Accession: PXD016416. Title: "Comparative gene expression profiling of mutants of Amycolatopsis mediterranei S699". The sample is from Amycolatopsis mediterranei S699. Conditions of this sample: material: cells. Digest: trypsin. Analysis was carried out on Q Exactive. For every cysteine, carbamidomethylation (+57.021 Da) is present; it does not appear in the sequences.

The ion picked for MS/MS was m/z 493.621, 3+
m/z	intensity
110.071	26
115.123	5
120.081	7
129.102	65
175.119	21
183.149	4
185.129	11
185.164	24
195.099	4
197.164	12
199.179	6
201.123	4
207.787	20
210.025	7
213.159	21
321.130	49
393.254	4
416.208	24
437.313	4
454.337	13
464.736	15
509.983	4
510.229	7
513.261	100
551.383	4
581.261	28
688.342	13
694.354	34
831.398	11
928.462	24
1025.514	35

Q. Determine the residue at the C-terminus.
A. R, arginine.

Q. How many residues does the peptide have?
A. 13 residues long.

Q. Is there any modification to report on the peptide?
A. The answer is no.

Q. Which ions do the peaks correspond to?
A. 175.119 = y1; 510.229 = y4; 581.261 = y5; 694.354 = y6; 416.208 = y7(2+); 928.462 = y8; 464.736 = y8(2+); 1025.514 = y9; 513.261 = y9(2+); 454.337 = b4; 393.254 = b7(2+); 437.313 = b4-NH3; 185.129 = internal LA; 185.164 = internal LV-CO; 213.159 = internal LV; 110.071 = imm(H)

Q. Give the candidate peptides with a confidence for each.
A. KLVIPPHLAYGDR (firm, 99%)